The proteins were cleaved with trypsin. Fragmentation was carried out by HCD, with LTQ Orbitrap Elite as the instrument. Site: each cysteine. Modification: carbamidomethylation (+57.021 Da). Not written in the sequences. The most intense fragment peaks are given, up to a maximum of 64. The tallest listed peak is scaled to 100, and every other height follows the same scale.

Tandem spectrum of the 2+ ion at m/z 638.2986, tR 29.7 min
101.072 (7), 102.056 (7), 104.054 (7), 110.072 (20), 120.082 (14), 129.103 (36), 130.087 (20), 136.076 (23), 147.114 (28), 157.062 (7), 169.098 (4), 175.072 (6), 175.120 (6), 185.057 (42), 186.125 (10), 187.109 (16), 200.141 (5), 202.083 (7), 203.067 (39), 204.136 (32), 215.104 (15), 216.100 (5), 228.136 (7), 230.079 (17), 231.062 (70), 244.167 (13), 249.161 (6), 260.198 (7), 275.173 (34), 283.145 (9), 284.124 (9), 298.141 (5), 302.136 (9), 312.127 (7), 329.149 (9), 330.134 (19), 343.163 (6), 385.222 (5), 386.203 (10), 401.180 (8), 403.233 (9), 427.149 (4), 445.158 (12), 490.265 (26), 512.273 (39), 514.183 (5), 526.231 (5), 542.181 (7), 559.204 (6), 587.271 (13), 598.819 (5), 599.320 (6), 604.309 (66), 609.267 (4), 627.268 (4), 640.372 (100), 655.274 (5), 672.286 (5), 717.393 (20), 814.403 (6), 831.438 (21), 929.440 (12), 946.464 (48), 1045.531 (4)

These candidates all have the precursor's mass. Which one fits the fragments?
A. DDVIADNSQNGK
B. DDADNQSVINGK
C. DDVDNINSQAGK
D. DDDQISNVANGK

C
b and y ions matched to peaks: 6 for A, 4 for B, 15 for C and 4 for D.

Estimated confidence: 99%
Peak assignments: 101.072 (Imm-Q) | 129.103 (y1-H2O) | 130.087 (y1-NH3) | 147.114 (y1) | 186.125 (y2-H2O) | 187.109 (y2-NH3) | 200.141 (int(NI-CO)) | 202.083 (int(NS)) | 203.067 (a2) | 204.136 (y2) | 215.104 (int(DV)) | 216.100 (int(SQ)) | 228.136 (int(NI)) | 230.079 (int(DN)) | 231.062 (b2) | 275.173 (y3) | 302.136 (a3) | 329.149 (int(VDN)) | 330.134 (b3) | 343.163 (int(DNI)) | 385.222 (y4-H2O) | 386.203 (y4-NH3) | 401.180 (int(NSQA)) | 403.233 (y4) | 427.149 (b4-H2O) | 445.158 (b4) | 490.265 (y5) | 542.181 (b5-NH3) | 559.204 (b5) | 604.309 (y6) | 672.286 (b6) | 717.393 (y7) | 814.403 (y8-NH3) | 831.438 (y8) | 929.440 (y9-NH3) | 946.464 (y9) | 1045.531 (y10)